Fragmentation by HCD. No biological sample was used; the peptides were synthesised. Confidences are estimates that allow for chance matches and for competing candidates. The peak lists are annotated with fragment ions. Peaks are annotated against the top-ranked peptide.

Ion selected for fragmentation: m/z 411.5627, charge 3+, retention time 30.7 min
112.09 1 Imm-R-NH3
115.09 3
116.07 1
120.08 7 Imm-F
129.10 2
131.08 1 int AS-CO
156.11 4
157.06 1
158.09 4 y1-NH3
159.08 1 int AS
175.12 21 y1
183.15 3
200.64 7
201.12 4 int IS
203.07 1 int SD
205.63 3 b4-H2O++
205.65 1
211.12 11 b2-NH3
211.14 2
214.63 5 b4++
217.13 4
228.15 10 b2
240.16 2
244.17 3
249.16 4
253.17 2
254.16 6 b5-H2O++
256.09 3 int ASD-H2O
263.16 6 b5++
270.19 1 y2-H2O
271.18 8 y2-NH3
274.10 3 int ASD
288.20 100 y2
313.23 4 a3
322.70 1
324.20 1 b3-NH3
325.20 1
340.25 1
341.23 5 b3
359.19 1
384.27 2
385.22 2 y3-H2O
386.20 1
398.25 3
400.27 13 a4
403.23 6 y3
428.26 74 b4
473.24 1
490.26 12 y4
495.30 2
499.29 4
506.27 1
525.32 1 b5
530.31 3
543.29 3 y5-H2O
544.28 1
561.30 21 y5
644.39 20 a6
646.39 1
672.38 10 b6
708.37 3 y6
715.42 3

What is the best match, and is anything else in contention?
ARISPFASDIR, 99%

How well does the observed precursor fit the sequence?
Taking 411.5630 as the calculated m/z, the error equals -0.8 ppm.

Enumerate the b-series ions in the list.
b2, b3, b4, b5 and b6.